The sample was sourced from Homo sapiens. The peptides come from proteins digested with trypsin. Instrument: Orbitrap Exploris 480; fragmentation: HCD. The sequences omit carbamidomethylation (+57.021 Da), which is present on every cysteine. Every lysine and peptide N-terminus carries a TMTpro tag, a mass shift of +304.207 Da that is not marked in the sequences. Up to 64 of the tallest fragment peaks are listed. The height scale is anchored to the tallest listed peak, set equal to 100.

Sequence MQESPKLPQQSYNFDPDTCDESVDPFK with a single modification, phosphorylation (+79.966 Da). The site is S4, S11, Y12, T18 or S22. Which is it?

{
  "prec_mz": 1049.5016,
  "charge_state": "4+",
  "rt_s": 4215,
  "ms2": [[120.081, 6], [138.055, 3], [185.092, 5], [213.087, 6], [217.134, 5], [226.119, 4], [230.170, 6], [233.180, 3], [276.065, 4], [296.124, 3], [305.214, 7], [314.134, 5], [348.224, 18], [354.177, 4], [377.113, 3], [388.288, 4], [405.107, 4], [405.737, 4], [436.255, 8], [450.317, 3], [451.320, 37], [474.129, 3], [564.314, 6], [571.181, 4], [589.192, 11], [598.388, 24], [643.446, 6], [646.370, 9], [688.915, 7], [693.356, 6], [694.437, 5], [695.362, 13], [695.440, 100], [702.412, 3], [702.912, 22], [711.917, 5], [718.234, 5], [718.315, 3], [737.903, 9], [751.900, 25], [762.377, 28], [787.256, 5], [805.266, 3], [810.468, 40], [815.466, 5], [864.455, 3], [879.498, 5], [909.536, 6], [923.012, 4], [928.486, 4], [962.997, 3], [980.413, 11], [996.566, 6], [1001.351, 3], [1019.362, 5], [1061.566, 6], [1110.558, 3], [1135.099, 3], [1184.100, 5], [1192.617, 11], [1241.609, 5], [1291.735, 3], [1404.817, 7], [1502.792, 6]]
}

The fragment evidence, b6++ at 695.362, b7++ at 751.900 and b7 at 1502.792, agrees with S4 but not with S11. ion(s): b6++ at 695.362, b7++ at 751.900 and b7 at 1502.792 | fits: S4 | does not fit: Y12. Ion(s) b6++ at 695.362, b7++ at 751.900 and b7 at 1502.792: match for S4, no match for T18. S4 carries the modification: MQES(ph)PKLPQQSYNFDPDTCDESVDPFK.

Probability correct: 99%
Fragment annotation: 695.44 = y3, 810.47 = y4, 451.32 = y1, 762.38 = b4-H3PO4, 751.90 = b7++, 598.39 = y2, 702.91 = b7-H3PO4++, 348.22 = y3++, 695.36 = b6++, 589.19 = int. PDTCD, 1192.62 = b15-H3PO4++, 646.37 = b6-H3PO4++, 436.26 = b1, 1404.82 = b7-H3PO4, 305.21 = whole tag, 213.09 = int. DP, 693.36 = b3, 1502.79 = b7, 1061.57 = b13-H3PO4++, 643.45 = int. PKL, 996.57 = y6, 564.31 = b2, 120.08 = immonium F, 909.54 = y5, 879.50 = b10-H3PO4++, 1241.61 = b15++, 314.13 = int. PDT, 1184.10 = b14++, 815.47 = b9-H3PO4++, 718.23 = int. PDTCDE, 185.09 = int. DP-CO, 354.18 = int. PQQ, 226.12 = int. PQ, 405.11 = int. CDE, 405.74 = y4++, 923.01 = b11-H3PO4++, 276.07 = int. CD, 928.49 = b10++, 864.46 = b9++, 718.32 = int. PQQSYN, 377.11 = int. DTC, 1110.56 = b13++, 1291.74 = b6-H3PO4, 963.00 = b11-H2O++, 296.12 = int. PDT-H2O, 1135.10 = b14-H3PO4++